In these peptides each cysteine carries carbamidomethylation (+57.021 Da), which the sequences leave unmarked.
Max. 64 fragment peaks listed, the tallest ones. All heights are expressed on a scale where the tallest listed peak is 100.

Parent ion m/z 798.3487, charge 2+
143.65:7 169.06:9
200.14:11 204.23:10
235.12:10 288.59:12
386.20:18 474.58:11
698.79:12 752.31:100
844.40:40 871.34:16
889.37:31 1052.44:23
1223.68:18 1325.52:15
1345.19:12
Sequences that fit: {"AKADSAYHPSCTCK": 0.90}
Calculated mass: 1594.6868 Da
Mass error: -2.5 ppm
Intensity explained: 78%
Bonds covered: 6 of 13
Protein match: Choline dehydrogenase, mitochondrial (CHDH, Q8NE62)
Protein positions: 504-517
Measured neutral mass: 1594.683 Da
Assigned peaks: b2+ (200.14), internal HP (235.12), b4+ (386.20), y12++ (698.79), y6+ (752.31), b8+ (844.40), y7-H2O+ (871.34), y7+ (889.37), y8+ (1052.44), y11+ (1325.52)

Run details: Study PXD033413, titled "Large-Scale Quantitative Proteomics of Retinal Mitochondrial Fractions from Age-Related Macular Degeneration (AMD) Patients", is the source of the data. Derived from Homo sapiens. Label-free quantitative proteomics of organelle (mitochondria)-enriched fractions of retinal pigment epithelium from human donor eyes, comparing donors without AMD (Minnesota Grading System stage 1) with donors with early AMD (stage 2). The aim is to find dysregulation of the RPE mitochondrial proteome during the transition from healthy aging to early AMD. Conditions of this sample: material: retinal pigment epithelium, organelle-enriched fraction; clinical group: no AMD (Minnesota Grading System stage 1). The proteins underwent trypsin digestion. Acquisition was done on Orbitrap Fusion Lumos.